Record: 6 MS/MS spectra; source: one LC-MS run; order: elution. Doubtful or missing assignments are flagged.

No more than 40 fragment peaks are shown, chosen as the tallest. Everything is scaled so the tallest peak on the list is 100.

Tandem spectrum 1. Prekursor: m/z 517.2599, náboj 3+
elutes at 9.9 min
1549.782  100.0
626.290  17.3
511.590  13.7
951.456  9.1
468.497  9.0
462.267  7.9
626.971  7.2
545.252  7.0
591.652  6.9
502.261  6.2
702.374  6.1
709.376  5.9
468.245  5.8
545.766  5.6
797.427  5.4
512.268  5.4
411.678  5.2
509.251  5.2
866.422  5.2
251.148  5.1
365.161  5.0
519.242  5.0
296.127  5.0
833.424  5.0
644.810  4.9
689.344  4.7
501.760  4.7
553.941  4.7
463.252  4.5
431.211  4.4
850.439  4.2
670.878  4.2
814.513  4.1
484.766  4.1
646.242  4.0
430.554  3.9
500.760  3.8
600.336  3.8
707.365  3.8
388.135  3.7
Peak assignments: 462.267 y4, 626.290 b7, 951.456 b10, 644.810 b13²⁺, 365.161 b4-H2O, 511.590 parent-NH3³⁺, 1549.782 parent
Best hit: HGTSVGSPEVHISSR
Conf.: toss-up

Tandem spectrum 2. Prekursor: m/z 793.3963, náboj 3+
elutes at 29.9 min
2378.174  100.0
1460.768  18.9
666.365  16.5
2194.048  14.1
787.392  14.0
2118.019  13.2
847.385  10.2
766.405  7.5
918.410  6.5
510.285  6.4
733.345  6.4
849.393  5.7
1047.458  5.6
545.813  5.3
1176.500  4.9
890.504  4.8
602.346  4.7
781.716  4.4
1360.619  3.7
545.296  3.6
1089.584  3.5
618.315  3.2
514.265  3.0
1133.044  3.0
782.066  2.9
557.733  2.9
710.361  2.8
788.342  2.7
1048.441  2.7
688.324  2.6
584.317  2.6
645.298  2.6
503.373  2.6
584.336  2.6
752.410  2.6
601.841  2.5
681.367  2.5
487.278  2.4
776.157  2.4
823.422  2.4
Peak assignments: 1089.584 y9, 545.296 y9²⁺, 601.841 y10²⁺, 666.365 y11²⁺, 1047.458 b8, 1176.500 b9, 645.298 b10²⁺, 787.392 parent-H2O³⁺, 2378.174 parent
Best hit: [-17.0265]-QVWQSFC[+57.0215]KELLLEAKWDSK
Conf.: toss-up
Other possibilities: LASYLDKVQALEEANNDLENK via the M+1 peak [long shot]
The fragments do not clearly separate these candidates.

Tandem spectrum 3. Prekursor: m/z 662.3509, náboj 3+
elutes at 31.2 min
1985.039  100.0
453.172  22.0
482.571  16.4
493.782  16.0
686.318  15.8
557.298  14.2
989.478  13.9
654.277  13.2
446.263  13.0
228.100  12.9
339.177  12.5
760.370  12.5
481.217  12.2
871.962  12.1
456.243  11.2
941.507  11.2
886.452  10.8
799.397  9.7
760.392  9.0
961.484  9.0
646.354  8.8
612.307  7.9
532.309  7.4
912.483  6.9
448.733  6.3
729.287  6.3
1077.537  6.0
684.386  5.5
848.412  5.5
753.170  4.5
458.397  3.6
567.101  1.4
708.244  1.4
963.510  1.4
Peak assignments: 760.370 y6, 871.962 y15²⁺, 686.318 b6, 799.397 b7, 912.483 b8
Best hit: NKDVDNILILSGDHLYR
Conf.: very likely
Mods: none; Share of listed intensity explained: 14%; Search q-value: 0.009

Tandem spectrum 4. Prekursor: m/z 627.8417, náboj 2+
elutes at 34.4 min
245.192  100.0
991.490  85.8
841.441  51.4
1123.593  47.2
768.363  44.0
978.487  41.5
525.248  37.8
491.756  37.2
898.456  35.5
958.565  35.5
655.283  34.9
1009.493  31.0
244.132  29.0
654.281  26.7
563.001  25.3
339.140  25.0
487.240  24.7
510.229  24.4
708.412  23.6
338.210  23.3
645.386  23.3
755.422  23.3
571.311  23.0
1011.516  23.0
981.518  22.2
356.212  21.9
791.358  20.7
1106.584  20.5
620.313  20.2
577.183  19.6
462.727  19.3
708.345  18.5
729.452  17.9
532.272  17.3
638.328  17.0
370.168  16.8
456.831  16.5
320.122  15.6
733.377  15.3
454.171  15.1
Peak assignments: none made
Best hit: unassigned

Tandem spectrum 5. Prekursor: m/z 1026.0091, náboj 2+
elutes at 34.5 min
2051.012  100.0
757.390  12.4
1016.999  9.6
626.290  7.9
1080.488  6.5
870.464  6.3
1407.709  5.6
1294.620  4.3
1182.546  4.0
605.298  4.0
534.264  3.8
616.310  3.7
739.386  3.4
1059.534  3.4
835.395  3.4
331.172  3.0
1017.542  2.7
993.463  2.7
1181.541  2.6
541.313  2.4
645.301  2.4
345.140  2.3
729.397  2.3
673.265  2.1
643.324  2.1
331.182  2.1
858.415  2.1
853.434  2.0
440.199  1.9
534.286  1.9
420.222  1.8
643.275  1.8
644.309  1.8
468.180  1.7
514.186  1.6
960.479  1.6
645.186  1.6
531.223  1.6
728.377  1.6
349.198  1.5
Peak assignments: none made
Best hit: not identified

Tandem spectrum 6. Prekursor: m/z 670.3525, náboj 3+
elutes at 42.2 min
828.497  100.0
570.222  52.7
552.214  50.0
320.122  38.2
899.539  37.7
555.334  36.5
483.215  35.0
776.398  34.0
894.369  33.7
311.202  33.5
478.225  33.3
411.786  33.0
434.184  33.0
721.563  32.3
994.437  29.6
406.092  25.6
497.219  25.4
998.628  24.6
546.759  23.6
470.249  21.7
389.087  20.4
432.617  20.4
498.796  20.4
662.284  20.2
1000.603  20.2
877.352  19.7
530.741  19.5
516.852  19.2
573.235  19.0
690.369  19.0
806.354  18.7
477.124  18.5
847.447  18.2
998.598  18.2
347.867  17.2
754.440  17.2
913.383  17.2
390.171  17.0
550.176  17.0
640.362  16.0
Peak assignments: 828.497 y8, 899.539 y9, 998.598 y10, 320.122 b3, 570.222 b5, 552.214 b5-H2O, 894.369 b9-H2O
Best hit: M[+15.9949]ATSYPSGTVVAPMAGLLVK
Conf.: very likely
Mods: oxidation on M1; Share of listed intensity explained: 30%; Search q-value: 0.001

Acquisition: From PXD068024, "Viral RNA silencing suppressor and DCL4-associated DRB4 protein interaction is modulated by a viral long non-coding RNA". Organism of origin: Nicotiana benthamiana. The sample: material: leaf; treatment: TurboID-EYFP-p14 (bait); extract: streptavidin enrichment of biotinylated proteins; dose: 200 µM biotin; time: 40 h post-infiltration plus 6 h biotin; method: timsTOF Pro 2, DDA. The proteins had been digested by trypsin.